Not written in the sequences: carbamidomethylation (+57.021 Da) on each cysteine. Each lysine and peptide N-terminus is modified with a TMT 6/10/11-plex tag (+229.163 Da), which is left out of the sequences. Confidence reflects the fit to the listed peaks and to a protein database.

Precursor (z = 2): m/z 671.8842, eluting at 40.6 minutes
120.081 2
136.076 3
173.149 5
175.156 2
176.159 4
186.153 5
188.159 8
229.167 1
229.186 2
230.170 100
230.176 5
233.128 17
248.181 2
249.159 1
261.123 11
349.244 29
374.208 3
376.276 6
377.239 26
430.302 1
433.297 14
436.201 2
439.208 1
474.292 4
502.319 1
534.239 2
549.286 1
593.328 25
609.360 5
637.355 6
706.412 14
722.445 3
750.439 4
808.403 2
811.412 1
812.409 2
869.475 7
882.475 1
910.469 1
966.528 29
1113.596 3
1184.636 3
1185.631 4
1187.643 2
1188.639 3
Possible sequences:
#1 FPYLCGK (99%)
Intensity explained: 83%
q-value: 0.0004
Source protein: Sodium- and chloride-dependent GABA transporter 1 (Slc6a1, P23978)
Location: 70-76
Protein's organism: Rattus norvegicus
Order not fixed by the main ion series: none
Labelled peaks: 120.081 [immonium F] | 136.076 [immonium Y] | 230.170 [intact tag] | 233.128 [internal PY-CO] | 261.123 [internal PY] | 349.244 [a1] | 374.208 [internal PYL] | 376.276 [y1] | 377.239 [b1] | 433.297 [y2] | 474.292 [b2] | 534.239 [internal PYLC] | 593.328 [y3] | 609.360 [a3] | 637.355 [b3] | 706.412 [y4] | 722.445 [a4] | 750.439 [b4] | 869.475 [y5] | 882.475 [a5] | 910.469 [b5] | 966.528 [y6]

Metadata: organism=Rattus norvegicus. Conditions of this sample: material: whole brain. Protein digestion was performed with trypsin. Recorded with HCD fragmentation (instrument: Orbitrap Fusion).